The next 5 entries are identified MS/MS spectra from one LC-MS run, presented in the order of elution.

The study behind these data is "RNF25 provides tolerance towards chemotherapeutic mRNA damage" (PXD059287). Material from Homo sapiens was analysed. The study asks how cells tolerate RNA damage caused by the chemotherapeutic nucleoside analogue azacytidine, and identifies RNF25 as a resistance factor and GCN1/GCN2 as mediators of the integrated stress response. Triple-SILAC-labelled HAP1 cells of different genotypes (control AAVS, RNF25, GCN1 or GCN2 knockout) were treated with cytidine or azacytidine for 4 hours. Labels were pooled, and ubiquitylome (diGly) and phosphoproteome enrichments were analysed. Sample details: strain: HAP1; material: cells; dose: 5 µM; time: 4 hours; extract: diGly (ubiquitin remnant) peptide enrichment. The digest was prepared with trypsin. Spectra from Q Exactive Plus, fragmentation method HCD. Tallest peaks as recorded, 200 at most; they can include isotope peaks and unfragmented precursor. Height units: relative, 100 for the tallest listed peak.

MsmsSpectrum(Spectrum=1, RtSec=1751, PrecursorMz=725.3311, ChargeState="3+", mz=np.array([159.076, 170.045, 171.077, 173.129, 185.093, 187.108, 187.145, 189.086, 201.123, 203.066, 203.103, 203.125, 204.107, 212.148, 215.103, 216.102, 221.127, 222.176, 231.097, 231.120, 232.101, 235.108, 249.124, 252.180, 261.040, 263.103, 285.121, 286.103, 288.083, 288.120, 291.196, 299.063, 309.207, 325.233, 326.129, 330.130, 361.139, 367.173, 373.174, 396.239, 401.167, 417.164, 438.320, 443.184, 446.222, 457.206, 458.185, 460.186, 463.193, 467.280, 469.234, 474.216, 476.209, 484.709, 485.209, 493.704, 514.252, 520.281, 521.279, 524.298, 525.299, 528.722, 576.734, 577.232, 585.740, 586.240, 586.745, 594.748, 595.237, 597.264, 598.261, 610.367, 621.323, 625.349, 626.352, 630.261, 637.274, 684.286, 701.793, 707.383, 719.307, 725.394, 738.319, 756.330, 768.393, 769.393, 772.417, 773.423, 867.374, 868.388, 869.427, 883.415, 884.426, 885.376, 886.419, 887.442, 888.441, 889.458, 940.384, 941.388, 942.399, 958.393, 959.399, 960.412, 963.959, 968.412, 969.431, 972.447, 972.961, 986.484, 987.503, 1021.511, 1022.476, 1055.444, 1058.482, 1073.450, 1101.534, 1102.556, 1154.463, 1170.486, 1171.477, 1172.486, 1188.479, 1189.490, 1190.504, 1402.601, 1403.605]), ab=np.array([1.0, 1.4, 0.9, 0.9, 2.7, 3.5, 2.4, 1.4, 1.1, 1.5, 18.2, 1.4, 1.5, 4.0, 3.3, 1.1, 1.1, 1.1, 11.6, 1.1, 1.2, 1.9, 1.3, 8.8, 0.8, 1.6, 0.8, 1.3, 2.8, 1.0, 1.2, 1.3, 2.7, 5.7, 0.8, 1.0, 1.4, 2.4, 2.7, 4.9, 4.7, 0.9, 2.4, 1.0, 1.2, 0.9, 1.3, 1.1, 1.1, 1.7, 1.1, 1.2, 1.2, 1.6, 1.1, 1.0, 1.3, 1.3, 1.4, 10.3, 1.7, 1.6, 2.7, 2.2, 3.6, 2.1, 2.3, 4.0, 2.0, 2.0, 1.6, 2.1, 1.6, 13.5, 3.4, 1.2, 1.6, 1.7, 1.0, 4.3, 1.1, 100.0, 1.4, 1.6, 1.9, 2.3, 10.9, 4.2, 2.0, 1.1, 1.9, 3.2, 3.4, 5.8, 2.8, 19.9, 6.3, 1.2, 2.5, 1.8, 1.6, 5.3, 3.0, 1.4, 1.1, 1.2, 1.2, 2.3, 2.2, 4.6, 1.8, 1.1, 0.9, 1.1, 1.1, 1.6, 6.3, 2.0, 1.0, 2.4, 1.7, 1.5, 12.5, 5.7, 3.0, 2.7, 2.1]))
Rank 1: TEGTAHSSNTSDVDFTGASSAK(+4.03)
Confidence in the match: firm, 99%
Assigned peaks: 159.08 (int. GT) | 171.08 (int. TS-H2O) | 187.11 (int. DV-CO) | 189.09 (int. TS) | 203.07 (int. SD) | 203.10 (a2) | 204.11 (a2 13C) | 215.10 (int. DV) | 221.13 (int. FT-CO) | 222.18 (y2) | 231.10 (b2) | 232.10 (b2 13C) | 235.11 (int. DF-CO) | 249.12 (int. FT) | 263.10 (int. DF) | 288.12 (b3) | 291.20 (y3-H2O) | 309.21 (y3) | 330.13 (int. DVD) | 367.17 (int. GTAH) | 396.24 (y4) | 417.16 (int. SDVD) | 443.18 (b9++) | 467.28 (y5) | 484.71 (b10-H2O++) | 485.21 (b10-H2O++ 13C) | 493.70 (b10++) | 524.30 (y6) | 525.30 (y6 13C) | 528.72 (b11-NH3++) | 585.74 (b12-H2O++) | 586.24 (b12-H2O++ 13C) | 586.75 (b12-H2O++ 13C2) | 594.75 (b12++) | 597.26 (b6) | 625.35 (y7) | 626.35 (y7 13C) | 684.29 (b7) | 701.79 (b14++) | 772.42 (y8) | 773.42 (y8 13C) | 867.37 (b9-H2O) | 869.43 (y9-H2O) | 884.43 (y18-H2O++) | 885.38 (b9) | 887.44 (y9) | 888.44 (y9 13C) | 968.41 (b10-H2O) | 972.45 (y20++) | 1055.44 (b11-H2O) | 1073.45 (b11) | 1101.53 (y11) | 1170.49 (b12-H2O) | 1188.48 (b12) | 1189.49 (b12 13C) | 1402.60 (b14) | 1403.61 (b14 13C)

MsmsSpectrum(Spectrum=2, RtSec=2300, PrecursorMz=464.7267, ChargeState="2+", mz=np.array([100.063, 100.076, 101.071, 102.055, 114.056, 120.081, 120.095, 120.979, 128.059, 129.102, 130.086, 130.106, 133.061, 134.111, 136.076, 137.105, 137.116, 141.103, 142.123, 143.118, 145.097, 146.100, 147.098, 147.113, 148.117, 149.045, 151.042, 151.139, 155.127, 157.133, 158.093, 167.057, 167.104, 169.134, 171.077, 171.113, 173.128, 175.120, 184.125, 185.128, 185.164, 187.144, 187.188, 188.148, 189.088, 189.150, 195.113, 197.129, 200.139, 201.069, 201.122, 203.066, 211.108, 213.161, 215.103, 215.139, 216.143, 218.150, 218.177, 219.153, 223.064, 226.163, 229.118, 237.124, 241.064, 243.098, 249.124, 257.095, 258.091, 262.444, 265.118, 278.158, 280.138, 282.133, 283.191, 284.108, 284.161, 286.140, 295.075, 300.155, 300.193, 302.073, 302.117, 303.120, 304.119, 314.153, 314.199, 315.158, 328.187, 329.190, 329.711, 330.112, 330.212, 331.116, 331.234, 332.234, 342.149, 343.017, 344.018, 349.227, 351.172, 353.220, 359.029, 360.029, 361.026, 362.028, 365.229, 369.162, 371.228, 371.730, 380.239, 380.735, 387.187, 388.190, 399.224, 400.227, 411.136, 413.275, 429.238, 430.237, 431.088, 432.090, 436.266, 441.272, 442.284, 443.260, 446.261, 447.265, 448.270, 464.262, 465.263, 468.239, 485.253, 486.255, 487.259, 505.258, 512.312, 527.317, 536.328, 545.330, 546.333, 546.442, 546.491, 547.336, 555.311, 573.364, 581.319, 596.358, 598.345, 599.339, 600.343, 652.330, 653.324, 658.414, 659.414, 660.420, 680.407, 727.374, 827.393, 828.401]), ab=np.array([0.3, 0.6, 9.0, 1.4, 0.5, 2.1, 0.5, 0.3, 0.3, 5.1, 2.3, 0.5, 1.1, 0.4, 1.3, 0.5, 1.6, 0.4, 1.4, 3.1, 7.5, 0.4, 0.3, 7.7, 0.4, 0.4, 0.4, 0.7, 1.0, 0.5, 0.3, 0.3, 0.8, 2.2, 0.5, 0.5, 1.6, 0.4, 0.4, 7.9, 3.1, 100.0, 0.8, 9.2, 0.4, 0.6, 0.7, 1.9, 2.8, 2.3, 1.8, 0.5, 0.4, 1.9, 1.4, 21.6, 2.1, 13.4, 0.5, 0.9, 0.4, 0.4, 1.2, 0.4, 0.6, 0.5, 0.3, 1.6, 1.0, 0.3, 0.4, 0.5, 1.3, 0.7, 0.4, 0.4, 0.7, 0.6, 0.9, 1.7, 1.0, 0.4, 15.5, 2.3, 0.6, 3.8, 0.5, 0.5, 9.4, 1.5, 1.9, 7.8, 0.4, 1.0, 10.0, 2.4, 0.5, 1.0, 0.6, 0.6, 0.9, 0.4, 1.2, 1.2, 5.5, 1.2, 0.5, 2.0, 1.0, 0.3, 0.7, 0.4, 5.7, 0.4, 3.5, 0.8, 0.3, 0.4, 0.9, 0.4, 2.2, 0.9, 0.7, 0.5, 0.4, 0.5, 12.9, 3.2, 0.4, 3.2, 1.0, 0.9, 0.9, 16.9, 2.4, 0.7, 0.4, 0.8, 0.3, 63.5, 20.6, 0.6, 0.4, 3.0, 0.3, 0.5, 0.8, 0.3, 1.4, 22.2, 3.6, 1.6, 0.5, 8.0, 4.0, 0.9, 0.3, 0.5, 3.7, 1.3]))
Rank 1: TC[+125.0477]IVSDR[+10.0083]
Confidence in the match: good, 90%
Assigned peaks: 185.13 (y1) | 300.16 (y2) | 302.12 (a2) | 303.12 (a2 13C) | 330.11 (b2) | 331.12 (b2 13C) | 387.19 (y3) | 388.19 (y3 13C) | 486.26 (y4) | 487.26 (y4 13C) | 599.34 (y5) | 600.34 (y5 13C) | 827.39 (y6) | 828.40 (y6 13C)

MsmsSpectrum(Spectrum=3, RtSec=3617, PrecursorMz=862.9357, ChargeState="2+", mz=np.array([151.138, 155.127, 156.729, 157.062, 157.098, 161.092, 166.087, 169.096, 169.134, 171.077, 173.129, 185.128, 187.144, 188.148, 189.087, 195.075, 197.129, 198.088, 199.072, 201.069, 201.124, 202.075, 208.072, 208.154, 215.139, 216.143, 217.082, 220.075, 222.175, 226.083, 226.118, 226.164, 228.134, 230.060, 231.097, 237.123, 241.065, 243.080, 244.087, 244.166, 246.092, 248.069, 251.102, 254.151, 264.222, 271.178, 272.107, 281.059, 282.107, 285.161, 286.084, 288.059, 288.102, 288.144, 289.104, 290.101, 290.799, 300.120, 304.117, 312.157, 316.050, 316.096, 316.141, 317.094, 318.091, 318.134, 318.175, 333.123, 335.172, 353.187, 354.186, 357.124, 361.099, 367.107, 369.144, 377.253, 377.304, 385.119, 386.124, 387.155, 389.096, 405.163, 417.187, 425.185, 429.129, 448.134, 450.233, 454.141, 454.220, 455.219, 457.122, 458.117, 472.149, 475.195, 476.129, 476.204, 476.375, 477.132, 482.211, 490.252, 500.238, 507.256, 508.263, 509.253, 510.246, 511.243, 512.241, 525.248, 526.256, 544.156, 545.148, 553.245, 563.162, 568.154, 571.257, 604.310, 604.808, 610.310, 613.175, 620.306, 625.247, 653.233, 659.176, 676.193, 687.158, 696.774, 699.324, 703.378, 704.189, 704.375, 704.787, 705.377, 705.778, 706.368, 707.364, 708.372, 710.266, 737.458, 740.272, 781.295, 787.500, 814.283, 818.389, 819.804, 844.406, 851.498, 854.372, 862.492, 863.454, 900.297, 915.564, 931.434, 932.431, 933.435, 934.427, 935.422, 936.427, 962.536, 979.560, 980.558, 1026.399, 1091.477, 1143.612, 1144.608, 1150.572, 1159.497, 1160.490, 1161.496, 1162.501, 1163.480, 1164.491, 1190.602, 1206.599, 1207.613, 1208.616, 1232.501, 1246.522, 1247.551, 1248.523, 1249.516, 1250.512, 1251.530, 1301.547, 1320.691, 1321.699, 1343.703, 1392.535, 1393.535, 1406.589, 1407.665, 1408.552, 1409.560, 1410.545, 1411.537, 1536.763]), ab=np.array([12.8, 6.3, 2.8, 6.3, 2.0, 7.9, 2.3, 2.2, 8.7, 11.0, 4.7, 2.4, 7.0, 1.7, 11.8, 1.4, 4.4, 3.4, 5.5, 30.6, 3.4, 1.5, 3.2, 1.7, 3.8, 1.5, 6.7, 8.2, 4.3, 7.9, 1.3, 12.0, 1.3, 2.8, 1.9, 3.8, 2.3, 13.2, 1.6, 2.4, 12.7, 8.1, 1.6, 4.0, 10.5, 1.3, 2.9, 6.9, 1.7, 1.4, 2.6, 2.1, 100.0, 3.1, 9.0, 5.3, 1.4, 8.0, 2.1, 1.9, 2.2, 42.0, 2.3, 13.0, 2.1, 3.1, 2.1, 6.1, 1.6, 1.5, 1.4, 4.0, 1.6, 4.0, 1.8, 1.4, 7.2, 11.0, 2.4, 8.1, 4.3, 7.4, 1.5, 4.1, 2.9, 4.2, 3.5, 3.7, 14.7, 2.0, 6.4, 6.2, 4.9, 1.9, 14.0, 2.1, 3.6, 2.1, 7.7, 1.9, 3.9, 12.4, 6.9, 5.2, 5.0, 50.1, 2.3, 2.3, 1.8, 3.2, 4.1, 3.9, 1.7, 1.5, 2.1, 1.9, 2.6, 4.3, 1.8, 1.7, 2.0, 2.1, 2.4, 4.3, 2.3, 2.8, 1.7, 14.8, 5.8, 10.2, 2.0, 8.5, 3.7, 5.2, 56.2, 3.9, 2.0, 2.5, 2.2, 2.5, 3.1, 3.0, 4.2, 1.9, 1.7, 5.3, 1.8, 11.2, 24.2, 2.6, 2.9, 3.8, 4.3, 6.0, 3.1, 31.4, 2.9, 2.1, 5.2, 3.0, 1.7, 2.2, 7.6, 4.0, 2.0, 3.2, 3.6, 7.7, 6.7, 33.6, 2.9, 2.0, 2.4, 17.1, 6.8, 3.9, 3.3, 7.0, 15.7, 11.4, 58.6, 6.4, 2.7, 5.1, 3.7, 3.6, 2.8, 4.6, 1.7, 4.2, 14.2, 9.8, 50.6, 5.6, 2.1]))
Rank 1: TSESLC[+125.0477]QNNM[+15.9949]VILK[+4.0251]
Confidence in the match: good, 90%
Assigned peaks: 151.14 (y1) | 161.09 (a2) | 171.08 (b2-H2O) | 189.09 (b2) | 264.22 (y2) | 300.12 (b3-H2O) | 318.13 (b3) | 377.30 (y3) | 387.16 (b4-H2O) | 405.16 (b4) | 476.38 (y4) | 500.24 (b5-H2O) | 604.31 (y9++) | 604.81 (y9++ 13C) | 737.46 (y6) | 787.50 (y7-CH4SO) | 851.50 (y7) | 915.56 (y8-CH4SO) | 962.54 (y8-NH3) | 979.56 (y8) | 980.56 (y8 13C) | 1143.61 (y9-CH4SO) | 1144.61 (y9-CH4SO 13C) | 1207.61 (y9) | 1208.62 (y9 13C) | 1320.69 (y10) | 1321.70 (y10 13C) | 1536.76 (y12)

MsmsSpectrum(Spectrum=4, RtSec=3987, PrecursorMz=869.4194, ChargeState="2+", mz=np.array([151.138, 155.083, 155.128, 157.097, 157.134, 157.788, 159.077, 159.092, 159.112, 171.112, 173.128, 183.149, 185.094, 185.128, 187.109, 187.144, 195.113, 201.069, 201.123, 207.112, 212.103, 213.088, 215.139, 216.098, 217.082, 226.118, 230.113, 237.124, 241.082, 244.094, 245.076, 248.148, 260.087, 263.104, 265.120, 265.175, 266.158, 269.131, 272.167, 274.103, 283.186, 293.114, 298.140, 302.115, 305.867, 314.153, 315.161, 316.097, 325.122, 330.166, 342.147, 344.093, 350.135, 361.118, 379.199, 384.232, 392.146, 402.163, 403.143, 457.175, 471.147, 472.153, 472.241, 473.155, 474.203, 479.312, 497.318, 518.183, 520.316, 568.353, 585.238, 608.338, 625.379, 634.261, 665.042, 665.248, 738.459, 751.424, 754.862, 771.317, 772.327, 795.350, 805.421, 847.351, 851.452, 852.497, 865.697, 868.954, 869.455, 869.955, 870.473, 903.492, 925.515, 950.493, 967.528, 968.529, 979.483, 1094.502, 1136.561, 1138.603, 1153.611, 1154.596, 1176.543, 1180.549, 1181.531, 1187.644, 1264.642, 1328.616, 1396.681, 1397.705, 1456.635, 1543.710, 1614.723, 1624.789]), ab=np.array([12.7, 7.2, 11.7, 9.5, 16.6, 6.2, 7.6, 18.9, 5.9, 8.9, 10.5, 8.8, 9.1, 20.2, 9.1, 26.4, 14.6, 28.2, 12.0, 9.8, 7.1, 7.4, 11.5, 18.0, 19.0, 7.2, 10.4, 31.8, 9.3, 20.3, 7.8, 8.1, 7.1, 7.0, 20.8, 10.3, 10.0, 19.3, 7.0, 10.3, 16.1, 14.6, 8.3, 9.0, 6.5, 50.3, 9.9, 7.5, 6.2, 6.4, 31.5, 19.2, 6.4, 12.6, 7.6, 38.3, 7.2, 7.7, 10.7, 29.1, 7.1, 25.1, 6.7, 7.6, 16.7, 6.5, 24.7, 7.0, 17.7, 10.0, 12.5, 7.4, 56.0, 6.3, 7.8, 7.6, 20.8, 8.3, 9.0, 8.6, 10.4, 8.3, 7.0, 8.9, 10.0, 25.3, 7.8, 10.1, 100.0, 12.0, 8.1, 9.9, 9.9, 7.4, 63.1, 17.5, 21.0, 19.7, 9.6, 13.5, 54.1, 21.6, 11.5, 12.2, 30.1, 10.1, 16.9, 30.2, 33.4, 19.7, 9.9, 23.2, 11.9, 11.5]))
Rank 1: IC[+125.0477]DQWDNLGALTQK[+8.0142]
Confidence in the match: good, 90%
Assigned peaks: 155.13 (y1) | 159.09 (imm(W)) | 265.18 (y2-H2O) | 266.16 (y2-NH3) | 283.19 (y2) | 314.15 (a2) | 342.15 (b2) | 384.23 (y3) | 457.18 (b3) | 472.15 (int. C[+125.0477]DQ) | 473.16 (int. C[+125.0477]DQ 13C) | 479.31 (y4-H2O) | 497.32 (y4) | 568.35 (y5) | 585.24 (b4) | 608.34 (y6-NH3) | 625.38 (y6) | 738.46 (y7) | 771.32 (b5) | 852.50 (y8) | 950.49 (y9-NH3) | 967.53 (y9) | 968.53 (y9 13C) | 1136.56 (y10-NH3) | 1153.61 (y10) | 1264.64 (y11-NH3) | 1396.68 (y12)

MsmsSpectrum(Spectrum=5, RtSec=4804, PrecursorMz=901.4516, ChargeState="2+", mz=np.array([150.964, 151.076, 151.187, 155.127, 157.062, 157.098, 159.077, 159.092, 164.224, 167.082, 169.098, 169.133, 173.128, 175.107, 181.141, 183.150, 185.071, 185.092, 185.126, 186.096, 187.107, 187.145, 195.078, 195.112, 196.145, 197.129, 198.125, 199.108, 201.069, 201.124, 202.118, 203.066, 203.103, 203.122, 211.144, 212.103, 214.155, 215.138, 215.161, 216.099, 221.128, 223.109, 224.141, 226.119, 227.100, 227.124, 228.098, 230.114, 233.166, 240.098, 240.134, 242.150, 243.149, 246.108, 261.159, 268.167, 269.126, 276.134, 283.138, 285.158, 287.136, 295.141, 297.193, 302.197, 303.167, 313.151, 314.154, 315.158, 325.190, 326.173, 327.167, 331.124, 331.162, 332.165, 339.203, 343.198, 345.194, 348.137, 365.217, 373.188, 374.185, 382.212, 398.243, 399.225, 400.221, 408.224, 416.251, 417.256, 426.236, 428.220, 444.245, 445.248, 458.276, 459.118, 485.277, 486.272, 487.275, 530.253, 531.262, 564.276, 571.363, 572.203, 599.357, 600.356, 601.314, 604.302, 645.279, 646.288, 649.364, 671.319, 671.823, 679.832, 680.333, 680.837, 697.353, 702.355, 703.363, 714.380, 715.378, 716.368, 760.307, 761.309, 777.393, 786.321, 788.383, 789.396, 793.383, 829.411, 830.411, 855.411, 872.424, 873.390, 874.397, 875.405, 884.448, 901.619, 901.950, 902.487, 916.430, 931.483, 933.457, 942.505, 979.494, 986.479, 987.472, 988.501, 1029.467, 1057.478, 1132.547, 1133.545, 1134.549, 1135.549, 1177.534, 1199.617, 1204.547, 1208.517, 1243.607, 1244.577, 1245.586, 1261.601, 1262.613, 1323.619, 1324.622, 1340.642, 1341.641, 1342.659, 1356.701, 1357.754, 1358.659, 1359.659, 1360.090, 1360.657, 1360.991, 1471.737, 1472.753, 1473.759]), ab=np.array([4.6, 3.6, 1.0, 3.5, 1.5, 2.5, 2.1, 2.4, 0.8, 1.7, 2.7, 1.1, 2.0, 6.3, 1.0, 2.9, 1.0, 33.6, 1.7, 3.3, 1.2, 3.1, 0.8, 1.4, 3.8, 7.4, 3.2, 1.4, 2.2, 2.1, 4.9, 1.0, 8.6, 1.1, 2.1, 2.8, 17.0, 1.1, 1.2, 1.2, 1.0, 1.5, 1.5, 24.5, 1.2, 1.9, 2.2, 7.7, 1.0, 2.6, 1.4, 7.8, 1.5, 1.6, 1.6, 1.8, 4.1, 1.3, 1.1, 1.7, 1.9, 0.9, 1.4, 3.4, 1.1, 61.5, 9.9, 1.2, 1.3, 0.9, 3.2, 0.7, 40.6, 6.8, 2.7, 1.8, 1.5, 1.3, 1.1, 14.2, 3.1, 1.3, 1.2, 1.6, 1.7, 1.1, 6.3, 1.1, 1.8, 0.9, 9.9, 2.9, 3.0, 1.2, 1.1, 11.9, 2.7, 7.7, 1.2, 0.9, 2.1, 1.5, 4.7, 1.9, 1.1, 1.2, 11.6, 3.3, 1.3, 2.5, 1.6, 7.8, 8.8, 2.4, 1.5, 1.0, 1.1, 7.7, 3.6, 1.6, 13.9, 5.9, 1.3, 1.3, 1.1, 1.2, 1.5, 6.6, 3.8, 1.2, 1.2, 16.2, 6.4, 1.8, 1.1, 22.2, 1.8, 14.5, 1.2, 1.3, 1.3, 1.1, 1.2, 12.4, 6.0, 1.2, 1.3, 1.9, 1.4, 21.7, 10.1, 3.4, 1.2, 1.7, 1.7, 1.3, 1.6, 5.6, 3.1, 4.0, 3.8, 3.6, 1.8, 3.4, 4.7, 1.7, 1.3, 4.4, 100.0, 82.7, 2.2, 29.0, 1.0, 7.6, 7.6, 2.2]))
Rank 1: TTQIPQFLLDDC[+125.0477]FK[+8.0142]
Confidence in the match: good, 90%
Assigned peaks: 155.13 (y1) | 175.11 (a2) | 183.15 (int. IP-CO) | 185.09 (b2-H2O) | 186.10 (b2-H2O 13C) | 198.13 (int. PQ-CO) | 202.12 (int. TQ-CO) | 203.10 (b2) | 203.12 (int. TQ-CO 13C) | 211.14 (int. IP) | 212.10 (int. TQ-H2O) | 214.16 (int. QI-CO) | 215.16 (int. QI-CO 13C) | 226.12 (int. PQ) | 227.12 (int. PQ 13C) | 230.11 (int. TQ) | 233.17 (int. FL-CO) | 242.15 (int. QI) | 261.16 (int. FL) | 276.13 (int. QF) | 302.20 (y2) | 303.17 (a3) | 313.15 (b3-H2O) | 314.15 (b3-H2O 13C) | 315.16 (b3-H2O 13C2) | 325.19 (int. TQI-H2O) | 331.16 (b3) | 332.17 (b3 13C) | 339.20 (int. QIP) | 343.20 (int. TQI) | 373.19 (int. PQF) | 416.25 (a4) | 417.26 (a4 13C) | 426.24 (b4-H2O) | 444.25 (b4) | 445.25 (b4 13C) | 459.12 (int. DDC[+125.0477]) | 486.27 (int. IPQF) | 487.28 (int. IPQF 13C) | 530.25 (y3) | 572.20 (int. LDDC[+125.0477]) | 599.36 (int. PQFLL) | 600.36 (int. PQFLL 13C) | 645.28 (y4) | 646.29 (y4 13C) | 671.32 (y10-NH3++) | 671.82 (y10-NH3++ 13C) | 679.83 (y10++) | 680.33 (y10++ 13C) | 680.84 (y10++ 13C2) | 714.38 (int. PQFLLD) | 715.38 (int. PQFLLD 13C) | 760.31 (y5) | 761.31 (y5 13C) | 873.39 (y6) | 874.40 (y6 13C) | 875.41 (y6 13C2) | 986.48 (y7) | 1133.55 (y8) | 1134.55 (y8 13C) | 1135.55 (y8 13C2) | 1244.58 (y9-NH3) | 1245.59 (y9-NH3 13C) | 1261.60 (y9) | 1262.61 (y9 13C) | 1340.64 (y10-H2O) | 1341.64 (y10-NH3) | 1358.66 (y10) | 1359.66 (y10 13C) | 1360.66 (y10 13C2) | 1471.74 (y11) | 1472.75 (y11 13C) | 1473.76 (y11 13C2)